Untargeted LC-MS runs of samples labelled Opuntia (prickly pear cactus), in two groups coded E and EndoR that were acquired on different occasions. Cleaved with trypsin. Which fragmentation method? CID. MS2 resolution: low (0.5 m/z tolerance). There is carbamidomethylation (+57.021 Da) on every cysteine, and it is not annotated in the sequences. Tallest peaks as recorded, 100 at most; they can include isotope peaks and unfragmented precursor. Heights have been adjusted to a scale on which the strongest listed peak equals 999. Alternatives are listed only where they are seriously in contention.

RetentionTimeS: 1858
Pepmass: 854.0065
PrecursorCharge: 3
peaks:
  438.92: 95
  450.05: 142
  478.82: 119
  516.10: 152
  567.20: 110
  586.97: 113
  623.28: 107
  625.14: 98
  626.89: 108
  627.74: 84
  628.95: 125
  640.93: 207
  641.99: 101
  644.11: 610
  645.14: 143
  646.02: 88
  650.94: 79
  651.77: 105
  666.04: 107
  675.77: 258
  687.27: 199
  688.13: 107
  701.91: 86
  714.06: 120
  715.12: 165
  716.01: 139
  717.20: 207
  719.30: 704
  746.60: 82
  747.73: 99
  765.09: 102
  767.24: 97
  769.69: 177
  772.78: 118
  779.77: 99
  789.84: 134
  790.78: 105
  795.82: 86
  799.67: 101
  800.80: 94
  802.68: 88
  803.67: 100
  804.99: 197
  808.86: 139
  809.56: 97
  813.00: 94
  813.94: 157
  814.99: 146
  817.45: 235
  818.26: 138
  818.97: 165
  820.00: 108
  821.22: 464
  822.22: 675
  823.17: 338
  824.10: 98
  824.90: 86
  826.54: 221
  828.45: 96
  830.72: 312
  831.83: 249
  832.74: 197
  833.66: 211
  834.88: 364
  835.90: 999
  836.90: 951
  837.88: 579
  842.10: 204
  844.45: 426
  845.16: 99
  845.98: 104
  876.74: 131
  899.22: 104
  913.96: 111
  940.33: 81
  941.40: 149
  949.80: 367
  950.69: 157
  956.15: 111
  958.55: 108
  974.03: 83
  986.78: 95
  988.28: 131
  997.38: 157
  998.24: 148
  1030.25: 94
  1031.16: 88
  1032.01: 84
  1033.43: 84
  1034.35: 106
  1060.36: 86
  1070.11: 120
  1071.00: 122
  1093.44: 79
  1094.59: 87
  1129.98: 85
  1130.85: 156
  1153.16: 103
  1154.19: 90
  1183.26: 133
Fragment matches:
644.11  y8
817.45  y19^2+
940.33  y21^2+
997.38  y23^2+
567.20  b5
822.22  b17-H2O^2+
949.80  b20-H2O^2+
645.14  y8 isotope
ID: M(ox)YQGAGGDMGGAM(ox)DDDGPSAGASGAGPK [0.45]; or M(ox)YQGAGGDM(ox)GGAMDDDGPSAGASGAGPK [0.45]
The fragments leave the site open.
Neutral mass: 2558.998 Da